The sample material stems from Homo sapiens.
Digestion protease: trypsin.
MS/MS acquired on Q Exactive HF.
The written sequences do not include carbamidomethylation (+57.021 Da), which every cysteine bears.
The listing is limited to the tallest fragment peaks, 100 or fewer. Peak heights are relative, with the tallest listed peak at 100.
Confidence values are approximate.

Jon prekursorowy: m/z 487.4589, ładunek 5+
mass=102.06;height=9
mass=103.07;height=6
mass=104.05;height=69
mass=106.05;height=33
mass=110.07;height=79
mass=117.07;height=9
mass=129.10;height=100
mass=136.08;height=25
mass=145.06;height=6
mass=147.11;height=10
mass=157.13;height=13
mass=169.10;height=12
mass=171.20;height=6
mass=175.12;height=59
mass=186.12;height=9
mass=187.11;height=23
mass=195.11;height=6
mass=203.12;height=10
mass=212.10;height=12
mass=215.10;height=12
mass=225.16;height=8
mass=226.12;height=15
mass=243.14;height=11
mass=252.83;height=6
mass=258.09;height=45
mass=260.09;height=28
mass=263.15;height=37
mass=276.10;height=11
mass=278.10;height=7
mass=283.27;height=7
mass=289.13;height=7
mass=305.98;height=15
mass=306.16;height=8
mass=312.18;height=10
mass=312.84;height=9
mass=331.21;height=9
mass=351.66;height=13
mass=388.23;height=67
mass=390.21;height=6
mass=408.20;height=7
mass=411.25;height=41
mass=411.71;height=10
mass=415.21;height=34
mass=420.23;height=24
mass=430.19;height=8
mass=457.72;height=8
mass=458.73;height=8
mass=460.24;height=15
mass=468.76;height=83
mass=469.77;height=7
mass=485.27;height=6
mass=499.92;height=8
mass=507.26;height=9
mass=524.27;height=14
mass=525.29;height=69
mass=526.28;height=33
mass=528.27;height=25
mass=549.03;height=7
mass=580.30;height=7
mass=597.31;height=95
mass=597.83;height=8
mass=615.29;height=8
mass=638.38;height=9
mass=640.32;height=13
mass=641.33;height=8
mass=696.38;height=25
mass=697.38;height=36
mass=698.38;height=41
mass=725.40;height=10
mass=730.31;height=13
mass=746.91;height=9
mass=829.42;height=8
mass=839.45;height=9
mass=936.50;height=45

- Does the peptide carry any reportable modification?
  No, there is none to report.

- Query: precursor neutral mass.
  First m/z − 1.00728, then × 5: 2432.258 Da.

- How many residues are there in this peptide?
  Peptide length = 22 residues.

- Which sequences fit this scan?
  VDGKEYHLAINKEPNSLHGGVR
Conf.: very strong, 99%

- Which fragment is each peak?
  175.12,y1
331.21,y3
388.23,y4
525.29,y5
263.15,y5^2
638.38,y6
725.40,y7
839.45,y8
420.23,y8^2
936.50,y9
468.76,y9^2
312.84,y9^3
215.10,b2
507.26,b9^2
499.92,b13^3
411.71,y8-NH3^2
460.24,y9-NH3^2
524.27,y10-H2O^2
187.11,a2
186.12,internal GK
212.10,internal PN
243.14,internal NK
485.27,internal INKE
102.06,imm(E)
110.07,imm(H)
136.08,imm(Y)

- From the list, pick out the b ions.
  b2, b9 and b13.

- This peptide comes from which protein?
  Galactose mutarotase (GALM, Q96C23), residues 90 to 111.